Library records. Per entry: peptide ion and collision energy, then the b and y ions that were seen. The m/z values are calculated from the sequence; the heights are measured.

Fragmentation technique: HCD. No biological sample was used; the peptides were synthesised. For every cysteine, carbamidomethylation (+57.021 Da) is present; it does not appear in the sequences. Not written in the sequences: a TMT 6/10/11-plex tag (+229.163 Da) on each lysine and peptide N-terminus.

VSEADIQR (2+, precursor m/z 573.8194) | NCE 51
175.119	100	y1
303.178	14	y2
329.239	34	b1
416.271	63	b2
531.289	2	y4
545.313	35	b3
602.326	5	y5
616.350	13	b4
731.368	38	y6
818.400	2	y7

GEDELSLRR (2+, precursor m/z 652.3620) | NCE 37
175.119	100	y1
287.192	3	b1
331.220	2	y2
387.235	2	y6²⁺
416.234	8	b2
444.749	1	y7²⁺
531.261	42	b3
565.306	24	b8²⁺
660.304	18	b4
773.463	10	y6
860.420	15	b6
888.490	3	y7
973.504	12	b7
1129.605	31	b8

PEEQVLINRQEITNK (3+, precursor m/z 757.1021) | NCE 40
327.223	3	b1
376.276	83	y1
456.266	40	b2
490.319	37	y2
559.330	9	y7²⁺
585.308	46	b3
591.366	69	y3
616.351	7	y8²⁺
654.877	18	b9²⁺
672.893	7	y9²⁺
704.450	42	y4
713.367	98	b4
718.907	4	b10²⁺
729.435	11	y10²⁺
778.970	10	y11²⁺
783.428	22	b11²⁺
812.435	100	b5
833.493	21	y5
839.970	4	b12²⁺
842.999	18	y12²⁺
890.494	6	b13²⁺
907.520	18	y13²⁺
925.519	85	b6
947.515	11	b14²⁺
961.552	23	y6
972.042	8	y14²⁺
1038.603	31	b7
1117.653	3	y7
1152.646	13	b8
1231.696	7	y8
1344.780	5	y9
1457.864	8	y10
1556.932	3	y11
1565.849	3	b11